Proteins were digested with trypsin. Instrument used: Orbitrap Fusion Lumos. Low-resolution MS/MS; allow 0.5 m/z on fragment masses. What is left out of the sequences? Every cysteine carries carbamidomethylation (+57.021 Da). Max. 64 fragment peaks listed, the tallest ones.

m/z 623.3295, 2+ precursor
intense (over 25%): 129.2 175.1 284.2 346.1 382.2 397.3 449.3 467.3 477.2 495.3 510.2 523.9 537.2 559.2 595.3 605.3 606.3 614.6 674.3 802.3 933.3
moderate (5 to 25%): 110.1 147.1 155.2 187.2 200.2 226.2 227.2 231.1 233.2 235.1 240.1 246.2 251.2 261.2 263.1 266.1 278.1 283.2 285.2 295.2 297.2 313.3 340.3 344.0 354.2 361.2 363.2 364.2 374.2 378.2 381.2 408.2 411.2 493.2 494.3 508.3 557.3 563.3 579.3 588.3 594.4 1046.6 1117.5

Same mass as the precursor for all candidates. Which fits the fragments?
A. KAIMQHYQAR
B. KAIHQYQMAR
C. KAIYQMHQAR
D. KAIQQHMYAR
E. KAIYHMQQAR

The answer is A.

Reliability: 99%
Assigned peaks:
110.1  immonium H
175.1  y1
200.2  b2
246.2  y2
295.2  b3-H2O
313.3  b3
374.2  y3
467.3  y7^2+
523.9  y8^2+
537.2  y4
559.2  y9^2+
614.6  p-H2O^2+
674.3  y5
802.3  y6
933.3  y7
1046.6  y8
1117.5  y9